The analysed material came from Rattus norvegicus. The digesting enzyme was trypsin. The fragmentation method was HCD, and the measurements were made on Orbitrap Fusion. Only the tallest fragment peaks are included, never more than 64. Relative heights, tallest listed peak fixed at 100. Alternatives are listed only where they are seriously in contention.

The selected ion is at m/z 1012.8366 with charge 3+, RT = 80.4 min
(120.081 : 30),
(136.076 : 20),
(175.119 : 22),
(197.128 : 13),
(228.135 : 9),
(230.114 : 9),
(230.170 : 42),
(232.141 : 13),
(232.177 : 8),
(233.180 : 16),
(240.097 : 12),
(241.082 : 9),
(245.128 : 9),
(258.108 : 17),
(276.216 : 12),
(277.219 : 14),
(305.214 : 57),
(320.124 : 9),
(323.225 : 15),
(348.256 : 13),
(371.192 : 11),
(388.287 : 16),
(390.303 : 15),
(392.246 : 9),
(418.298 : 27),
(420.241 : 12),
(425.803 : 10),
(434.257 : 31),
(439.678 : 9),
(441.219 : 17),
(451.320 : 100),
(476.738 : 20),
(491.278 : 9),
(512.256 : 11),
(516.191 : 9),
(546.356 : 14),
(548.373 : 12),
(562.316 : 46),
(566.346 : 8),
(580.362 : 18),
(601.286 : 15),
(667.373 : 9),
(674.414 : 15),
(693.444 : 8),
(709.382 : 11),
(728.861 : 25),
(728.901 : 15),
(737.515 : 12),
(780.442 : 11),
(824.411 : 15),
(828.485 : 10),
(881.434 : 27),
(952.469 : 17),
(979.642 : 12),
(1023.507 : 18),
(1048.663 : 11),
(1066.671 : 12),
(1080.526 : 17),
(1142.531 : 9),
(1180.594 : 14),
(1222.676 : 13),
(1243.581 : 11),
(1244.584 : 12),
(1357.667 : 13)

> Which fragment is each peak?
- y1 +R, 175.12
- y2 +G, 232.14
- y5 +TMH, 601.29
- y10, 1142.53
- y11 +T, 1243.58
- b1 +(tmtpro)-E, 434.26
- b2 +G, 491.28
- b3 +A, 562.32
- b4 +F, 709.38
- b5 +D, 824.41
- b6 +G, 881.43
- b7 +A, 952.47
- b8 +A, 1023.51
- b9 +G, 1080.53
- int. AGV, 228.14
- int. FDG, 320.12
- int. QEL, 371.19
- immonium F, 120.08
- whole tag, 305.21
- y11 iso1, 1244.58

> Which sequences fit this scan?
(tmtpro)-EGAFDGAAGVQELMLTGNQLETMHGR
Est. probability: 99%

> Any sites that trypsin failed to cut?
Missed cleavages: none.

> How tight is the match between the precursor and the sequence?
The calculated m/z equals 1012.8328; accordingly, the error equals +3.8 ppm.